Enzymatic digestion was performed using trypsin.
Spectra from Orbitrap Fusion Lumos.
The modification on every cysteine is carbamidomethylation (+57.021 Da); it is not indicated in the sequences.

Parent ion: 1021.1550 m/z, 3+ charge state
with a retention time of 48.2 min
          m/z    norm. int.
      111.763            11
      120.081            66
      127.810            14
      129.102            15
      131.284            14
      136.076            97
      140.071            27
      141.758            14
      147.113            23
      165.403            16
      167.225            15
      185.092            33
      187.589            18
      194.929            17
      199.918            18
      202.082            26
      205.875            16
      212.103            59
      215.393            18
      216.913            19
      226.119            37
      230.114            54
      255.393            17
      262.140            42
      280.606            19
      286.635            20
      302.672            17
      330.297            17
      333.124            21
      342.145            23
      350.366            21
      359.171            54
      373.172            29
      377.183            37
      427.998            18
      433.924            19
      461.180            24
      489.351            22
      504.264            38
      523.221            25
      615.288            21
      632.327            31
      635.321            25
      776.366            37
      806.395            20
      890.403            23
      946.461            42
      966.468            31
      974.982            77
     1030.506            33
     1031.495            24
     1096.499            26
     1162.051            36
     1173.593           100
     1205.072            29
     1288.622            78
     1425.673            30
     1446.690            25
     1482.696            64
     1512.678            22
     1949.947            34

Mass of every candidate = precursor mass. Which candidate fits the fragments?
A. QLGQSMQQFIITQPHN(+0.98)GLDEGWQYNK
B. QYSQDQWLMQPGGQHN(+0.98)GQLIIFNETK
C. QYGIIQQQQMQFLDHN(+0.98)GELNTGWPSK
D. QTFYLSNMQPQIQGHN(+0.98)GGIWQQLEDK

It is D, QTFYLSNMQPQIQGHN(+0.98)GGIWQQLEDK. b and y ion matches: 1 for A, 1 for B, 2 for C and 13 for D.

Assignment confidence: confident, 99%
Annotation: 120.081 (immonium F) | 129.102 (y1-H2O) | 136.076 (immonium Y) | 147.113 (y1) | 202.082 (SN internal) | 212.103 (b2-H2O) | 226.119 (QP internal) | 230.114 (b2) | 262.140 (y2) | 333.124 (SNM internal) | 359.171 (b3-H2O) | 373.172 (y3-H2O) | 377.183 (b3) | 461.180 (SNMQ internal) | 504.264 (y4) | 523.221 (b4-NH3) | 632.327 (y5) | 635.321 (b5-H2O) | 946.461 (y7) | 966.468 (y17-NH3++) | 974.982 (y17++) | 1030.506 (y18-NH3++) | 1173.593 (y10) | 1205.072 (y21++) | 1288.622 (y11) | 1425.673 (y12) | 1482.696 (y13)